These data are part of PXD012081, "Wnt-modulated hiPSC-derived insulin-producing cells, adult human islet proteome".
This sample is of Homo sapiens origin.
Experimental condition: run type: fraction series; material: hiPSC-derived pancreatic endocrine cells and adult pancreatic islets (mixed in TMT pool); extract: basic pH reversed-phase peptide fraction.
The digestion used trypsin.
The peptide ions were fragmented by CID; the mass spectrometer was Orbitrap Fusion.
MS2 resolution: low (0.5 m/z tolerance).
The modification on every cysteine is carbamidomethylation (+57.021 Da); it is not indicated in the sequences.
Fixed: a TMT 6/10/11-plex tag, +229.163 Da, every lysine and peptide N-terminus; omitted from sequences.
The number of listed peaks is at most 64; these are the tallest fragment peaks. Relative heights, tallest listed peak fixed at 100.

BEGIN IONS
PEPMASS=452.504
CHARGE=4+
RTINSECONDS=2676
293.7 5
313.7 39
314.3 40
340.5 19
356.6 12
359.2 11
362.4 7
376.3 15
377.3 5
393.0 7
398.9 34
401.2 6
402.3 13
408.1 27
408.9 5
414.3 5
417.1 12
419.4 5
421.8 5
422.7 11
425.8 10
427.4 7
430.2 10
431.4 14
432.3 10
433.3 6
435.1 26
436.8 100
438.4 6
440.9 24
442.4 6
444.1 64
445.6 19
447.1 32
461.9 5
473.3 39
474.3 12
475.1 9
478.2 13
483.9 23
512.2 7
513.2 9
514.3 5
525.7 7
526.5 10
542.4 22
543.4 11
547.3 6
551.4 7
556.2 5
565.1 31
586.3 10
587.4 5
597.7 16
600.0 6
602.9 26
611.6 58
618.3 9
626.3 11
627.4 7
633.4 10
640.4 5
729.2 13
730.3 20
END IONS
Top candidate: ALQHYQNHLNIAR, near certain, 99%
Chemical formula: C77[13C]4H128N25[15N]O21 | Intensity explained: 21% | Cleavages seen: 8 of 12 | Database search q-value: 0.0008 | Organism: Homo sapiens | Observed mass: 1805.987 Da | Order not shown by the fragments: A1-L2, Y5-Q6, I11-R13
Peak annotations:
m/z 359.2: y3
m/z 473.3: y4
m/z 586.3: y5
m/z 362.4: y6^2
m/z 419.4: y7^2
m/z 565.1: y9^2
m/z 633.4: y10^2
m/z 414.3: b2
m/z 542.4: b3
m/z 611.6: b8^2
m/z 474.3: y4 isotope
m/z 587.4: y5 isotope